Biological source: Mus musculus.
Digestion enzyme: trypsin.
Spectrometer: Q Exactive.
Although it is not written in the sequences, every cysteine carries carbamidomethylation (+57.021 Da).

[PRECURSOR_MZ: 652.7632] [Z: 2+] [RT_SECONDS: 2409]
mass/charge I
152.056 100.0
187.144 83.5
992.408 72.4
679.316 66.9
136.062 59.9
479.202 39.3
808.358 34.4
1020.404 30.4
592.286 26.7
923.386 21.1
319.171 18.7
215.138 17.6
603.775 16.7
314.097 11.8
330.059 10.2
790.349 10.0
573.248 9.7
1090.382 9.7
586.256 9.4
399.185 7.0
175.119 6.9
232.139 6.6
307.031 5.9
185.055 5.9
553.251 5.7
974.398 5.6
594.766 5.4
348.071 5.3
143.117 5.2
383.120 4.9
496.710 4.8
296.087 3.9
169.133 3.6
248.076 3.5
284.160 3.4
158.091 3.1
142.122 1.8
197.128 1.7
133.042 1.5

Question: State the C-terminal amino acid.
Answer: Arginine [R].

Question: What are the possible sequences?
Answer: TLS(+79.97)DESLCSGR, confident

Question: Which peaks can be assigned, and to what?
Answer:
133.042 → immonium C(cam)
158.091 → y1-NH3
175.119 → y1
187.144 → a2
197.128 → b2-H2O
215.138 → b2
232.139 → y2
284.160 → b3-H3PO4
319.171 → y3
399.185 → b4-H3PO4
479.202 → y4
496.710 → y9-H3PO4++
553.251 → y10-H3PO4++
592.286 → y5
603.775 → p-H3PO4++
679.316 → y6
790.349 → y7-H2O
808.358 → y7
923.386 → y8
992.408 → y9-H3PO4
1090.382 → y9